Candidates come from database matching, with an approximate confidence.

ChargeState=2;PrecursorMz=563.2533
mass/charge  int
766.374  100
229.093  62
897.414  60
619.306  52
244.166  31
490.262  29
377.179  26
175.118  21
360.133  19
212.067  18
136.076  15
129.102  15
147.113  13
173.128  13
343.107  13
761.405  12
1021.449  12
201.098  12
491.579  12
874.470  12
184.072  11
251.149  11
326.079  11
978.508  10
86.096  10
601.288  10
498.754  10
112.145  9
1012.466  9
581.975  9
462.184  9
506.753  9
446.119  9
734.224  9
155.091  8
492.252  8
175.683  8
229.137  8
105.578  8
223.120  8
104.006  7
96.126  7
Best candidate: NNMFEISDR (99%)
Molecular formula: C46H72N14O17S
Monoisotopic mass: 1124.4921 Da
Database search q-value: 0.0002
Precursor neutral mass: 1124.492 Da
Residues the ladder does not order: S7-D8
What each peak is:
766.374 y6
229.093 b2
897.414 y7
619.306 y5
490.262 y4
377.179 y3
175.118 y1
360.133 b3
212.067 b2-NH3
343.107 b3-NH3
201.098 a2
86.096 imm. L/I

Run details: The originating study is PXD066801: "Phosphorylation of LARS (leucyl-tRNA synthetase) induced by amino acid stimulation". The origin of the sample is Homo sapiens. Experimental condition: strain: HEK293T; material: cells; genotype: overexpression of FLAG-tagged LARS; extract: anti-FLAG affinity purification, in-gel digest of LARS band. The enzyme used for digestion was trypsin. What were the spectra measured on? Orbitrap Eclipse.